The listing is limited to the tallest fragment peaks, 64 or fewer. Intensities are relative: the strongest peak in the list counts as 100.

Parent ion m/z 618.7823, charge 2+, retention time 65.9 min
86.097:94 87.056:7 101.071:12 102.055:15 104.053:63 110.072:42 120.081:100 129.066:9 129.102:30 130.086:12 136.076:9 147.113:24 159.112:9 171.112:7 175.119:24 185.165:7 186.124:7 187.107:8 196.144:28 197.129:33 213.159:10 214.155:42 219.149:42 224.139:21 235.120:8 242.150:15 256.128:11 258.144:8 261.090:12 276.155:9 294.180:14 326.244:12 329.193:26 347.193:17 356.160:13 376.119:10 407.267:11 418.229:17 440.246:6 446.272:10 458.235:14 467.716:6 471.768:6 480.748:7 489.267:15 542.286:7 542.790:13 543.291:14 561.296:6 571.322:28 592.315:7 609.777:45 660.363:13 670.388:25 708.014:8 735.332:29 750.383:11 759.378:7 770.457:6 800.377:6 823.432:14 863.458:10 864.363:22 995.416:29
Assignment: QLMEDMAAAEK
Match confidence: near certain, 99%
Other candidates: none in contention
PTMs: none
Theoretical neutral mass: 1235.5526 Da
Explained intensity: 44%
Bond coverage: 7 of 10
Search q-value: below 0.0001
Protein's organism: Nematostella vectensis
Neutral mass: 1235.550 Da
Matched peaks:
- immonium L/I, 86.097
- a1, 101.071
- immonium E, 102.055
- immonium M, 104.053
- y1-H2O, 129.102
- y1-NH3, 130.086
- y1, 147.113
- a2, 214.155
- b2-H2O, 224.139
- b2, 242.150
- y2-H2O, 258.144
- ME internal, 261.090
- y2, 276.155
- y3, 347.193
- b3-NH3, 356.160
- MED internal, 376.119
- y4, 418.229
- y5, 489.267
- prec-H2O^2+, 609.777
- y7, 735.332
- y9, 995.416

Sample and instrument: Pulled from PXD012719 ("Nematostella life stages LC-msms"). Taxonomy: Nematostella vectensis. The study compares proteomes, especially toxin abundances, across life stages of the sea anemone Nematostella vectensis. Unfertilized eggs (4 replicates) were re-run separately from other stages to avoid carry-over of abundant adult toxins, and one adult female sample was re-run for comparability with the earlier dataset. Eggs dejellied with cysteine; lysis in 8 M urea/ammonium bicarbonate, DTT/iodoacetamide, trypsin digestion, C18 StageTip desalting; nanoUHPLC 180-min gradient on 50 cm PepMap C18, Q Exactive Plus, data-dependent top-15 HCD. Enzyme used for proteolysis: trypsin. Fragmentation method: HCD.